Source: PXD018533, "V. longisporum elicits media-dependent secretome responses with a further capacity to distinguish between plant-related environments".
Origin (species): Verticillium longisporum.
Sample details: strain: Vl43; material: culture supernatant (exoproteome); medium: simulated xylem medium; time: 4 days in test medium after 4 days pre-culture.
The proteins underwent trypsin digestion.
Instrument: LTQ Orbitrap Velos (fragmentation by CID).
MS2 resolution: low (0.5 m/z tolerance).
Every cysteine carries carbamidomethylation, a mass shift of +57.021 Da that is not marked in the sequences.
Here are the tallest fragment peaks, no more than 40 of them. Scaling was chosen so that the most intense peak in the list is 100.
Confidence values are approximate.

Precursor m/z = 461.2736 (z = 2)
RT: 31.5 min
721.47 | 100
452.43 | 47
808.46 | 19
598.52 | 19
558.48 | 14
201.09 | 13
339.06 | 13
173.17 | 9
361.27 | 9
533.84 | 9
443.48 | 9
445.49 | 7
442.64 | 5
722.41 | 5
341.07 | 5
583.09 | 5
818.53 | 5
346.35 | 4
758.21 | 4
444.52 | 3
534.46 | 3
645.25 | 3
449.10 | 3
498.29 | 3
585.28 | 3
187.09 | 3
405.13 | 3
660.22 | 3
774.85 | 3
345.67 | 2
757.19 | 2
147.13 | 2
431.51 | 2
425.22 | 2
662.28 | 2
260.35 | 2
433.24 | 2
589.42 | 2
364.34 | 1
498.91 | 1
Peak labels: 721.47: y6; 452.43: prec-18^2; 808.46: y7; 558.48: y5; 201.09: b2; 173.17: a2; 361.27: y6^2; 445.49: y4; 722.41: y6 isotope; 346.35: b3-18; 645.25: b6-17; 147.13: y1
ID: LSYINAIK, probability 99%
Molecular formula: C43H72N10O12
Monoisotopic mass: 920.5331 Da
Matched intensity: 67%
Protein's organism: Verticillium longisporum
Neutral mass: 920.533 Da
Order not fixed by the main ion series: N5-I7